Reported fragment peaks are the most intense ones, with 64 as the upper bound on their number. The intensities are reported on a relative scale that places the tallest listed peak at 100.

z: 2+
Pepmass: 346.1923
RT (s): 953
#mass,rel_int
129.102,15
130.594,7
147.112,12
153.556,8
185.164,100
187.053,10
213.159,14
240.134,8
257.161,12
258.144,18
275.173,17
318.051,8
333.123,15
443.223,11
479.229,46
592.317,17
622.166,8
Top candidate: VIM[Oxidation]GAGK
Estimated confidence: 0.95
Molecular formula: C29H54N8O9S; Calculated monoisotopic mass: 690.3734 Da; Mass error: -4.9 ppm; Intensity explained: 81%; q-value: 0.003; Measured neutral mass: 690.370 Da
Assignments: 147.112: y1, 275.173: y3, 479.229: y5, 592.317: y6, 213.159: b2, 129.102: y1-H2O, 257.161: y3-H2O, 258.144: y3-NH3, 185.164: a2, 333.123: internal M[Oxidation]GAG

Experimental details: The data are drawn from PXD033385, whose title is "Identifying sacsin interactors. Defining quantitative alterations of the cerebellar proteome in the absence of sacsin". Species in the dataset: Homo sapiens and Mus musculus. Recorded for this sample: strain: C57BL/6; material: cerebellum; genotype: wild type; extract: whole tissue lysate (8 M urea); method: Orbitrap Exploris 480. Enzymatic digestion was performed using trypsin. MS2 fragmentation method: HCD.